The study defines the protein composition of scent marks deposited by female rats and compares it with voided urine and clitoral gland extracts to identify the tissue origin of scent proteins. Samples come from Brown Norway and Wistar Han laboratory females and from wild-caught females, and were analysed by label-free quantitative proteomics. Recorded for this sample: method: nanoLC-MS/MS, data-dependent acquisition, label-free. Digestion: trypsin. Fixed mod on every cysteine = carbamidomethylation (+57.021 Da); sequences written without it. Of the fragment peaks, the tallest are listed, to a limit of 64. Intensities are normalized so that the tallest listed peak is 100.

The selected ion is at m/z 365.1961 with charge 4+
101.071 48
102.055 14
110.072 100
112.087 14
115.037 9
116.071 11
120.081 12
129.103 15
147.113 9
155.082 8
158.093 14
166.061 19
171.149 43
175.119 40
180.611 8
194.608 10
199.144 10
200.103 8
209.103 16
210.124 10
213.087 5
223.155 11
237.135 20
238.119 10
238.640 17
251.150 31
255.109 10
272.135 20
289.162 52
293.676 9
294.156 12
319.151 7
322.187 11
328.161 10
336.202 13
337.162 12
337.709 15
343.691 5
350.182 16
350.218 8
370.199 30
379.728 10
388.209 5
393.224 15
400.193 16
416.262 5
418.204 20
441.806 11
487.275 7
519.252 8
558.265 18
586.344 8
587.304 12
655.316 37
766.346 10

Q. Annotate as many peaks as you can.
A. y1 (175.119); y2 (289.162); y3 (418.204); y4 (519.252); b2 (199.144); b3 (336.202); b5 (586.344); b5++ (293.676); b7++ (393.224); y1-NH3 (158.093); y2-NH3 (272.135); y3-H2O (400.193); y5-H2O (558.265); y6-H2O (655.316); y6-H2O++ (328.161); a2 (171.149); PG internal (155.082); AQ internal (200.103); HA internal (209.103); HL-CO internal (223.155); VH internal (237.135); HL internal (251.150); LHA internal (322.187); HAQ internal (337.162); VHL internal (350.218); HLH internal (388.209); VHLH internal (487.275); immonium Q (101.071); immonium E (102.055); immonium H (110.072); immonium R-NH3 (112.087)

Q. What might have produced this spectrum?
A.
#1 VVHLHAQPGTENR (prob. 99%)

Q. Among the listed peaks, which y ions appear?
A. y1, y2, y3 and y4.

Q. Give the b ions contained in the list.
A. b2, b3, b5 and b7.

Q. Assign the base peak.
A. m/z 110.072: immonium H, the immonium ion of histidine.